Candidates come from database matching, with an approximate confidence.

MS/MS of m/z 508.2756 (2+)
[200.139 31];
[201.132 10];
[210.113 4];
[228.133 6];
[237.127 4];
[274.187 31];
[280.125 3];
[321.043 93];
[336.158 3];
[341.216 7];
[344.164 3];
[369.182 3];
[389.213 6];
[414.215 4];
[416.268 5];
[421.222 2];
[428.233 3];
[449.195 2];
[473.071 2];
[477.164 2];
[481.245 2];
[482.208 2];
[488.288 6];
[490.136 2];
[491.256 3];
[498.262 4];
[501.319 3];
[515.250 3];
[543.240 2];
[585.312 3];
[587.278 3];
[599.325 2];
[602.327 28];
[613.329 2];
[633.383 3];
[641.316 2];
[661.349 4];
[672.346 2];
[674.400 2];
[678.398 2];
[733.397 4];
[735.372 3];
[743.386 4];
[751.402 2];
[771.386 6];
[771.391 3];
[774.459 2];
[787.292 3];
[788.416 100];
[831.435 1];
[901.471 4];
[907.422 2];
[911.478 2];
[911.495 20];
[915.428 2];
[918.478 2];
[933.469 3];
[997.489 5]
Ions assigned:
- a2, 200.14
- b2, 228.13
- y2, 274.19
- y3, 389.21
- b3, 414.22
- y4, 488.29
- y5, 602.33
- y6-NH3, 771.39
- y6, 788.42
Putative peptide: NIWNVDVR
Probability: 0.99
PTMs: none; Elemental formula: C45H70N14O13; From protein: Glutathione S-transferase kappa (gstk1.L, A0A1L8FIX2); Taxon: Xenopus laevis; Stretches of unproven order: N1-I2, V7-R8

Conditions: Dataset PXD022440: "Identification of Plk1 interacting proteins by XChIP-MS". Sampled organism(s): Xenopus laevis. The sample: material: chromatin immunoprecipitate from sperm nuclei replicated in egg extract; extract: formaldehyde cross-linked chromatin immunoprecipitation, in-gel tryptic digest. Digestion protease: trypsin. Instrument | TripleTOF 4600.